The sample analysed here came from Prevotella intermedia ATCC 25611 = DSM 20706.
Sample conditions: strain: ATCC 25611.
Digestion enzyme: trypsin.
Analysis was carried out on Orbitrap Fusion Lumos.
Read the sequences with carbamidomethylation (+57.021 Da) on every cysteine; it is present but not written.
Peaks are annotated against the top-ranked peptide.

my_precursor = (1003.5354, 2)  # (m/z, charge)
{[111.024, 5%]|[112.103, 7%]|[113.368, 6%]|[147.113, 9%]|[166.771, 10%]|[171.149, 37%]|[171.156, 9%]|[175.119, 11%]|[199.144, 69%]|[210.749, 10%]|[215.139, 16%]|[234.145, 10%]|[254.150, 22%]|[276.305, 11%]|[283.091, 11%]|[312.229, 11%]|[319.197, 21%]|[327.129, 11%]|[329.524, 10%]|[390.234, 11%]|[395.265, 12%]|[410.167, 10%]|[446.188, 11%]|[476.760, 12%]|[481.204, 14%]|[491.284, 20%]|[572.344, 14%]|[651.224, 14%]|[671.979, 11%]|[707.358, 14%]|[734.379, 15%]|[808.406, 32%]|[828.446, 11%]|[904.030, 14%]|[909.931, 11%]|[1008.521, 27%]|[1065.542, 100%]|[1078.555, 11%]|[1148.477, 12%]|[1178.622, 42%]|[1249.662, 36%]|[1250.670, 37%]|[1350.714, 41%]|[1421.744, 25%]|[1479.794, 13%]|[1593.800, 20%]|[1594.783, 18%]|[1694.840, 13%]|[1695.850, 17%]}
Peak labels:
m/z 147.113: y1
m/z 319.197: y3
m/z 390.234: y4
m/z 491.284: y5
m/z 707.358: y7
m/z 808.406: y8
m/z 1008.521: y10
m/z 1065.542: y11
m/z 1178.622: y12
m/z 1249.662: y13
m/z 1350.714: y14
m/z 1421.744: y15
m/z 1593.800: y17
m/z 1694.840: y18
m/z 199.144: b2
m/z 312.229: b3
m/z 828.446: b9
m/z 395.265: b4-H2O
m/z 171.149: a2
m/z 215.139: int. IT
m/z 1250.670: y13 iso1
m/z 1695.850: y18 iso1
Candidate: VVITN[+0.9840]GATAIGSLTTDTATAK
Conf.: firm, 98%
Chemical formula: C85H148N22O33 | Theoretical neutral mass: 2005.0579 Da | Explained intensity: 67% | Bond coverage: 15 of 20